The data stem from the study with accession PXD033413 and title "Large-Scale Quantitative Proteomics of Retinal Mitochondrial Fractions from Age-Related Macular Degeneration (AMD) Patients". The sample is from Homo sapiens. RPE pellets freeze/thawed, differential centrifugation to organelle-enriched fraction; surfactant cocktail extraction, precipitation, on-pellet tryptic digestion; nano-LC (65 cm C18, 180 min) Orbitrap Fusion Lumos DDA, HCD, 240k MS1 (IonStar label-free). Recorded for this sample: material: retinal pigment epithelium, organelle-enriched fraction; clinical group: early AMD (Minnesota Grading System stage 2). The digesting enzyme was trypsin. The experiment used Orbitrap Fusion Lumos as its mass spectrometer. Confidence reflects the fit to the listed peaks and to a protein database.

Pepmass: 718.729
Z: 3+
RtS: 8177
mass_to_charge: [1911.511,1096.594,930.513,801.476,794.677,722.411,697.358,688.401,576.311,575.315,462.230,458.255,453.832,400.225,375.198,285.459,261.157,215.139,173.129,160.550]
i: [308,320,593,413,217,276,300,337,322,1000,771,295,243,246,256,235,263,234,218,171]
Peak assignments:
261.157: y2
375.198: y3
462.230: y4
575.315: y5
688.401: y6
801.476: y7
930.513: y8
400.225: b4
1096.594: b10
722.411: b7-18
Top candidate: LGTQVQLENLQELLLSNNK
Est. probability: 0.98
Lower-ranked matches: n/a
Modified residues: none
Formula: C93H160N26O32
Calculated mass: 2153.1692 Da
Intensity explained: 64%
Source protein: Toll-like receptor 3 (TLR3, O15455)
Measured neutral mass: 2153.165 Da
Order not shown by the fragments: L1-Q4, V5-L10, N18-K19